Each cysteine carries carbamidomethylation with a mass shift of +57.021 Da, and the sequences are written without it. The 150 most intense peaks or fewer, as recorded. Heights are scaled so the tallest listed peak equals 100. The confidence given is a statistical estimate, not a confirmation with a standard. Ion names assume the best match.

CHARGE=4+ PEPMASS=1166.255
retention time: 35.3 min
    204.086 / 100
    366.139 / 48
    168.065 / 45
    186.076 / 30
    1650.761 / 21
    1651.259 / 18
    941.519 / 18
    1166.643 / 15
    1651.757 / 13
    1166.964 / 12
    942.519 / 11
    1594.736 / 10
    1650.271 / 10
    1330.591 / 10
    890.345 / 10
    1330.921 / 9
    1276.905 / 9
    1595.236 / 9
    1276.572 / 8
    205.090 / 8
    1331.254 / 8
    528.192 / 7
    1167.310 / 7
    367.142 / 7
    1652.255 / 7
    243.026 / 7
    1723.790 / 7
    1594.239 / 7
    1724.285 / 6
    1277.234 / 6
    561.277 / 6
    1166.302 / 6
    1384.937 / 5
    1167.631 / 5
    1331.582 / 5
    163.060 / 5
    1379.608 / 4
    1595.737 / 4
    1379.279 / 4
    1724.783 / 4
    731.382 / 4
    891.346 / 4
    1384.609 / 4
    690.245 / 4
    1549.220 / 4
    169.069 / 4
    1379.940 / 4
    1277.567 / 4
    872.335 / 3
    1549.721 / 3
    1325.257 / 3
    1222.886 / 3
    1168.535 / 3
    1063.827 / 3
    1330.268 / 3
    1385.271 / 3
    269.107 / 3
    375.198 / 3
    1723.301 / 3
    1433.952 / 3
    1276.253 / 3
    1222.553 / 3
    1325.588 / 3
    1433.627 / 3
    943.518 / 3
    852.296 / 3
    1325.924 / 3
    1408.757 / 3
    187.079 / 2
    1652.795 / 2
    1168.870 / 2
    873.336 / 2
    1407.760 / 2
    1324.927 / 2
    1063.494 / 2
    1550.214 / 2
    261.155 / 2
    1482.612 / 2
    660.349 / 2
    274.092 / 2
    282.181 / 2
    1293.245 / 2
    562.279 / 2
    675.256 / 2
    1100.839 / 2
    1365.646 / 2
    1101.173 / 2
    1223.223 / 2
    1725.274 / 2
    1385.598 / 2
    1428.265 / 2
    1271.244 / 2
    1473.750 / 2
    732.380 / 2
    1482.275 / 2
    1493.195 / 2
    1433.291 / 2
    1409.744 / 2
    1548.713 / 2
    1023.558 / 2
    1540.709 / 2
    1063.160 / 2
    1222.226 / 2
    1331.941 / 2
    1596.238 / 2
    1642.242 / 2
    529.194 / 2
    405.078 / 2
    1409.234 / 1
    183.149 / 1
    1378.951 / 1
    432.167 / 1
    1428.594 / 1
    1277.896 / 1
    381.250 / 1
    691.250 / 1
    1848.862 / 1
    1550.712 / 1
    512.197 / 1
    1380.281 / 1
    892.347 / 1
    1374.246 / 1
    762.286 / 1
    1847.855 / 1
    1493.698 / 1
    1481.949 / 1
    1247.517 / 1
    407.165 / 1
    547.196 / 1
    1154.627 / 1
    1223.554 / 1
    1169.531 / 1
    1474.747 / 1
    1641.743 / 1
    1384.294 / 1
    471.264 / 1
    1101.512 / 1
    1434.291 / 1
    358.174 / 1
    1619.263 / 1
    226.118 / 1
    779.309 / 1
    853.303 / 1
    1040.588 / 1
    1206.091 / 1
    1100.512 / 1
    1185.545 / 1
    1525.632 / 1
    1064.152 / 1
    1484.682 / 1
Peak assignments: 168.065 ox HexNAc-2H2O, 169.069 ox HexNAc-2H2O 13C, 186.076 ox HexNAc-H2O, 187.079 ox HexNAc-H2O 13C, 204.086 ox HexNAc, 205.090 ox HexNAc 13C, 226.118 internal-QP, 261.155 y3, 269.107 b2, 282.181 internal-PIA, 358.174 y4-NH3, 366.139 ox HexHexNAc, 367.142 ox HexHexNAc 13C, 375.198 y4, 381.250 internal-VPIA, 432.167 b3, 471.264 y9^2+, 512.197 ox HexHexNAcFuc, 528.192 ox Hex2HexNAc, 529.194 ox Hex2HexNAc 13C, 547.196 b4, 561.277 y5, 562.279 y5 13C, 660.349 y6, 675.256 b5, 731.382 y7, 732.380 y7 13C, 762.286 b6, 872.335 b7-H2O, 873.336 b7-H2O 13C, 890.345 b7, 891.346 b7 13C, 892.347 b7 13C2, 941.519 y9, 942.519 y9 13C, 943.518 y9 13C2, 1023.558 y10-NH3, 1040.588 y10, 1100.512 Y1^3+, 1100.839 Y1^3+ 13C, 1101.173 Y1^3+ 13C2, 1101.512 Y1^3+ 13C3, 1154.627 y11, 1222.226 Y3^3+, 1222.553 Y3^3+ 13C, 1222.886 Y3^3+ 13C2, 1223.223 Y3^3+ 13C3, 1247.517 b10, 1409.744 y14-CH4SO, 1473.750 y14, 1474.747 y14 13C, 1548.713 Y0^2+, 1549.220 Y0^2+ 13C, 1549.721 Y0^2+ 13C2, 1550.214 Y0^2+ 13C3, 1650.271 Y1^2+, 1650.761 Y1^2+ 13C, 1651.259 Y1^2+ 13C2, 1651.757 Y1^2+ 13C3, 1723.301 Y1+Fuc^2+, 1723.790 Y1+Fuc^2+ 13C, 1724.285 Y1+Fuc^2+ 13C2, 1724.783 Y1+Fuc^2+ 13C3
Best candidate: MHYDQSQPPYYN(+1565.56)VTAM(+15.99)NVPIAVWNGGK
Conf.: 0.90
Elemental formula: C199H301N39O85S2
Theoretical neutral mass: 4660.9871 Da
Bonds covered: 16 of 26
Measured neutral mass: 4660.991 Da

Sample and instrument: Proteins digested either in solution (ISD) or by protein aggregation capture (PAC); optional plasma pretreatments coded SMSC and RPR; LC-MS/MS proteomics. For digestion, trypsin was used. Fragmentation by HCD.